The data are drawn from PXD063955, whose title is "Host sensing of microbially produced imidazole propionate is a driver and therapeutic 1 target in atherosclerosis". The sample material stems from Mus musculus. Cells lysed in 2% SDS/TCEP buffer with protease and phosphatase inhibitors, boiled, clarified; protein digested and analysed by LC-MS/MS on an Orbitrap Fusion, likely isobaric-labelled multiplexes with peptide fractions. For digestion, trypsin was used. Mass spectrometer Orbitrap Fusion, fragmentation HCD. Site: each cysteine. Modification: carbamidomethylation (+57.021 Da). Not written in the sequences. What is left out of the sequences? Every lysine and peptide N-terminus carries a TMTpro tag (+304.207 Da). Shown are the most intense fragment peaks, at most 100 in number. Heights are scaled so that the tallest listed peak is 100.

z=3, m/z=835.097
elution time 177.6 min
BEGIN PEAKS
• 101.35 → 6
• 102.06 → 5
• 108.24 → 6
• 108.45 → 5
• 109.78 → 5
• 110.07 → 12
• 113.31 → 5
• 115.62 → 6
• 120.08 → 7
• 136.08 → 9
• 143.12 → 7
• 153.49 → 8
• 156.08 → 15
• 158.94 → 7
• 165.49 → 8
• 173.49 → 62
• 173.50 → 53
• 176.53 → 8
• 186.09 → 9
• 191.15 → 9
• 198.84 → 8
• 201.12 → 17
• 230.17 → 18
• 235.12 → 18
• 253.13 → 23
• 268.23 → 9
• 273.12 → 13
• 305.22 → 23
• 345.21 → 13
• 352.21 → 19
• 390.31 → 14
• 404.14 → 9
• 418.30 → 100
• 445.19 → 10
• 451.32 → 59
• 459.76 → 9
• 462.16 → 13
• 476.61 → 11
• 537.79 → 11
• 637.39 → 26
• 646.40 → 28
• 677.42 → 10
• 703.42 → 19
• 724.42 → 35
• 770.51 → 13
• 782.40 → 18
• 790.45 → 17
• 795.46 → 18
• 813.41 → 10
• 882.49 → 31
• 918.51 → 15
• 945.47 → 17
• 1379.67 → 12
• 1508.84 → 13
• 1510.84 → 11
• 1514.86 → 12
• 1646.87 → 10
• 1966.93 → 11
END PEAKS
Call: LPMGSQCSVDLESASGEK (99%)
Modified residues: only the fixed ones
Calculated mass: 2502.2591 Da
Explained intensity: 44%
Bond coverage: 11 of 17
Protein match: Tenascin (Tnc, Q80YX1)
Protein positions: 58-75
Observed mass: 2502.269 Da
Explained peaks:
102.06 → immonium E
273.12 → internal-GSQ
305.22 → tag ion
390.31 → a1+
418.30 → b1+
451.32 → y1+
462.16 → internal-CSVD
637.39 → y3+
646.40 → b3+
703.42 → b4+
724.42 → y4+
790.45 → b5+
795.46 → y5+
882.49 → y6+
918.51 → b6+
1379.67 → b10+